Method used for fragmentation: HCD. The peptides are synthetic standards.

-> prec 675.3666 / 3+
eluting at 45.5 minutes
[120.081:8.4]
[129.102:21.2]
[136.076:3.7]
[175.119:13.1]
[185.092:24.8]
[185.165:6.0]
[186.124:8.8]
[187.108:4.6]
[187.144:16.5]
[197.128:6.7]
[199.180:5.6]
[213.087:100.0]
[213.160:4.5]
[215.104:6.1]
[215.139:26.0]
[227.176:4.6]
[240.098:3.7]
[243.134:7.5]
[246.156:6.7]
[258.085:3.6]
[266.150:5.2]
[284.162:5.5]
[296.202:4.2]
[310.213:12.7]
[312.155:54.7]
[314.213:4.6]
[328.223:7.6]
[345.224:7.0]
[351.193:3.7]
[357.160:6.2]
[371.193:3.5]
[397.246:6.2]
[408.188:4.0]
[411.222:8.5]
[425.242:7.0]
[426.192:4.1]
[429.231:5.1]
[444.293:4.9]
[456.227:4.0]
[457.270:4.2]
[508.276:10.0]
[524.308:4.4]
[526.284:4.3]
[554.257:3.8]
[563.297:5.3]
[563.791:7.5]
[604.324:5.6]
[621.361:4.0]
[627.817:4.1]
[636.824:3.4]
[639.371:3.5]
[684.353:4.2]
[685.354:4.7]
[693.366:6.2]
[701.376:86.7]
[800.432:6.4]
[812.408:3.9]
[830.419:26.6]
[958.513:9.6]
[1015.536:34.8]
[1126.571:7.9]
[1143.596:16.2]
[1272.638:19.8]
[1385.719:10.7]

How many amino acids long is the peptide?
The peptide has 18 residues.

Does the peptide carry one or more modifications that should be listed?
Yes. To report: carbamidomethylation on C14.

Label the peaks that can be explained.
213.087 -> b2, 701.376 -> y6, 312.155 -> b3, 1015.536 -> y9, 830.419 -> y7, 215.139 -> IT internal, 185.092 -> a2, 1272.638 -> y11, 187.144 -> IT-CO internal, 1143.596 -> y10, 175.119 -> y1, 310.213 -> ITL-H2O internal, 1385.719 -> y12, 508.276 -> y9^2, 958.513 -> y8, 186.124 -> GK internal, 1126.571 -> y10-NH3, 328.223 -> ITL internal, 243.134 -> LE internal, 563.791 -> y10-NH3^2, 425.242 -> b4, 345.224 -> y3, 197.128 -> IT-H2O internal, 246.156 -> y2, 800.432 -> y14^2, 397.246 -> a4, 693.366 -> y12^2, 357.160 -> PC(+57.02)V internal, 215.104 -> DV internal, 185.165 -> VI-CO internal, 199.180 -> LL-CO internal, 604.324 -> y5, 284.162 -> a3, 563.297 -> y10-H2O^2, 429.231 -> DVIT internal, 444.293 -> y4, 187.108 -> DV-CO internal, 227.176 -> LL internal, 213.160 -> VI internal, 526.284 -> b5, 684.353 -> y6-NH3, 627.817 -> y11-H2O^2, 456.227 -> PC(+57.02)VV internal, 621.361 -> b6-H2O, 812.408 -> y7-H2O, 351.193 -> y6^2, 371.193 -> LEQ internal, 639.371 -> b6, 636.824 -> y11^2

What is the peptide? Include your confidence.
PDVITLLEQGKEPC(+57.02)VVAR
ID confidence: 0.99

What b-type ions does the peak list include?
b2, b3, b4, b5 and b6.